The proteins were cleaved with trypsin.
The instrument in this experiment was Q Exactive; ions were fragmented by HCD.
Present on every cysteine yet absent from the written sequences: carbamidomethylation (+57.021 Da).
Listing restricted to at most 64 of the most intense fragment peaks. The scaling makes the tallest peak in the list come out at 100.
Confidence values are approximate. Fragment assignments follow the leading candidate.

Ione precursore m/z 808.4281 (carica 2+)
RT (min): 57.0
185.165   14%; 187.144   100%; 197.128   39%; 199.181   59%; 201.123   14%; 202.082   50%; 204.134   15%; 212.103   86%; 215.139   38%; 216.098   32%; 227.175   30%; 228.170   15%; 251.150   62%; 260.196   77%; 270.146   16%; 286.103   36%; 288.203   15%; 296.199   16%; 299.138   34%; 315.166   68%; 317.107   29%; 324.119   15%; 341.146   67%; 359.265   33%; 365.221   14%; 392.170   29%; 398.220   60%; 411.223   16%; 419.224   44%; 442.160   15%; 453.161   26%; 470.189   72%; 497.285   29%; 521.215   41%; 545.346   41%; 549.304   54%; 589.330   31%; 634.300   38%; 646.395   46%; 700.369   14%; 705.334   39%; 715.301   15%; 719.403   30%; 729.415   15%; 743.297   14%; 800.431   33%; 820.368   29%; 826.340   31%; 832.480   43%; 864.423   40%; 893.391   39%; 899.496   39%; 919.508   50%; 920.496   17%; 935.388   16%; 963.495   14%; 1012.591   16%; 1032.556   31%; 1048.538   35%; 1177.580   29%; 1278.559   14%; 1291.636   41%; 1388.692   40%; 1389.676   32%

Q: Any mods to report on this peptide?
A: No, there is none to report.

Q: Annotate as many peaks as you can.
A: b2 at 228.17; y2 at 260.20; PNE internal at 341.15; y3 at 359.27; PNEE internal at 470.19; y4 at 545.35; y5 at 646.40; PNEESW internal at 743.30; y6 at 832.48; y7 at 919.51; y8 at 1048.54; y9 at 1177.58; y10 at 1291.64; y11 at 1388.69

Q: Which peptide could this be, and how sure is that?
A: VKPNEESWTWVLK, almost certain
Likely also present: LLSNLLVM(+15.99)QGLSQGK, 2+, precursor 808.96. Ions: y2 at 204.13; b2 at 227.18; y4 at 419.22; y6 at 589.33; y8 at 864.42; y9 at 963.50